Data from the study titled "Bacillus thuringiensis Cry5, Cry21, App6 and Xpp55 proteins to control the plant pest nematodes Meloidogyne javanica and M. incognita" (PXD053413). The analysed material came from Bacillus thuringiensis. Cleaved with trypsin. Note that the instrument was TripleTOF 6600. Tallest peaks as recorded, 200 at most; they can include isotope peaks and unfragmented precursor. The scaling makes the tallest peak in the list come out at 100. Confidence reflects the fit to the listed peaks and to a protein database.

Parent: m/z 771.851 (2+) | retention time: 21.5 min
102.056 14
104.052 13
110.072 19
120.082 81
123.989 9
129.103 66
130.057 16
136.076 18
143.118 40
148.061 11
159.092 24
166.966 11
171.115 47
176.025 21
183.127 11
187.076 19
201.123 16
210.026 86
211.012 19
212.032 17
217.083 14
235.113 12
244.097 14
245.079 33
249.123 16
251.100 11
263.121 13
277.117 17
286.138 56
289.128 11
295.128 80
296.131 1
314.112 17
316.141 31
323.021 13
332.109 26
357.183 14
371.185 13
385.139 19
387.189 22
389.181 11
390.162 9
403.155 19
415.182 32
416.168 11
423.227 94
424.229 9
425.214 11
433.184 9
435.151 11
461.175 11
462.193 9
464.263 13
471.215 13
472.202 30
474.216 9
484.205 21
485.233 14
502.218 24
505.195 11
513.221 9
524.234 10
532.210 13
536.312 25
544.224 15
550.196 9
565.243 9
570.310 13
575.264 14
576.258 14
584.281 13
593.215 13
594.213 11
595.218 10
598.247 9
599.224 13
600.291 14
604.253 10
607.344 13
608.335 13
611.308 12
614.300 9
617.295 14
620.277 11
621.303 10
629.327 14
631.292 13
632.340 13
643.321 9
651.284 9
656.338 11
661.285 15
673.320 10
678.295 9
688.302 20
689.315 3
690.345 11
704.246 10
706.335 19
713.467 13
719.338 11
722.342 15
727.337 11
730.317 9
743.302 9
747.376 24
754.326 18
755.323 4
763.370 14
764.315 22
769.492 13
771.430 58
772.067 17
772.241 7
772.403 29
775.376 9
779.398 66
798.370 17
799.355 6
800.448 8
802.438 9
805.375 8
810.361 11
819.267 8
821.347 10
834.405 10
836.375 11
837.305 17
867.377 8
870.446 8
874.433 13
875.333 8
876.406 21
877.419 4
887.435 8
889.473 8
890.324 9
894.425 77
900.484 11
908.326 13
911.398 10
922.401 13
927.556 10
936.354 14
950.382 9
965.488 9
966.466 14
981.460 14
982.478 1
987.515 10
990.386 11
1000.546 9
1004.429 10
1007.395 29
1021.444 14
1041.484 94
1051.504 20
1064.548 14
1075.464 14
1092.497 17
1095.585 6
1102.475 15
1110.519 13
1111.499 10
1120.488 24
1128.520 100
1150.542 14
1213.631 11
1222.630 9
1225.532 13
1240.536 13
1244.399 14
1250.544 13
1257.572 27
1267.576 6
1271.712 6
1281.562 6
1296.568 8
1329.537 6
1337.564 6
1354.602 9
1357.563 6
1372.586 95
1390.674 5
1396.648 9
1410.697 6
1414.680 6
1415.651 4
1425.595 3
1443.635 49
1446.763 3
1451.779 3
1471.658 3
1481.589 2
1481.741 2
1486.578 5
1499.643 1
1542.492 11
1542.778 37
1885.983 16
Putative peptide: VADESFDGDALKFE
Probability: 0.99
Molecular formula: C68H99N15O26
Calculated monoisotopic mass: 1541.6886 Da
Backbone bonds with an ion: 13 of 13
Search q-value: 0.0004
Assignments: y1 (148.061), y2 (295.128), y3 (423.227), y4 (536.312), y5 (607.344), y7 (779.398), y8 (894.425), y9 (1041.484), y10 (1128.520), y11 (1257.572), y12 (1372.586), y13 (1443.635), b2 (171.115), b3 (286.138), b4 (415.182), b5 (502.218), b7 (764.315), b8 (821.347), b9 (936.354), b10 (1007.395), b11 (1120.488), y2-H2O (277.117), y8-H2O (876.406), y10-H2O (1110.519), y10-NH3 (1111.499), y11-NH3 (1240.536), y11-H2O²⁺ (620.277), y12-H2O (1354.602), y12-NH3²⁺ (678.295), b5-H2O (484.205), b11-H2O (1102.475), b13-H2O²⁺ (689.315), a2 (143.118), a4 (387.189), a11 (1092.497), internal ES (217.083), internal DE (245.079), internal DES (332.109), internal FDGD (435.151), imm(E) (102.056), imm(F) (120.082), y2 13C (296.131), y3 13C (424.229)